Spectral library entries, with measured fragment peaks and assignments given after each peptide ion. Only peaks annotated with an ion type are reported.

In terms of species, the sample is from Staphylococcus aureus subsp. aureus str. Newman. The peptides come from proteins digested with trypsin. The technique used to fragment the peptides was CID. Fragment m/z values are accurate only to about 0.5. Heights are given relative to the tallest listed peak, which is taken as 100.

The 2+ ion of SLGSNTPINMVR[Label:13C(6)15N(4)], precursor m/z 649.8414
mass=201.2, height=3 "b2"
mass=284.2, height=4 "y2"
mass=345.2, height=3 "b4"
mass=415.3, height=6 "y3"
mass=441.3, height=3 "b5-H2O"
mass=459.3, height=4 "b5"
mass=529.3, height=9 "y4"
mass=540.9, height=52 "y10-H2O++"
mass=542.2, height=23 "b6-H2O"
mass=549.8, height=20 "y10++"
mass=560.3, height=10 "b6"
mass=606.5, height=2 "y11++"
mass=640.8, height=66 "prec-H2O++"
mass=739.5, height=100 "y6"
mass=752.5, height=3 "b8-H2O"
mass=753.5, height=3 "b8-NH3"
mass=770.6, height=3 "b8"
mass=822.6, height=4 "y7-H2O"
mass=840.5, height=25 "y7"
mass=884.6, height=3 "b9"
mass=936.6, height=3 "y8-H2O"
mass=954.6, height=20 "y8"
mass=997.6, height=3 "b10-H2O"
mass=1015.5, height=2 "b10"
mass=1041.7, height=8 "y9"
mass=1080.7, height=4 "y10-H2O"
mass=1096.6, height=3 "b11-H2O"
mass=1097.6, height=5 "b11-NH3"
mass=1098.7, height=21 "y10"
mass=1114.7, height=4 "b11"
Confidence in the match: 0.99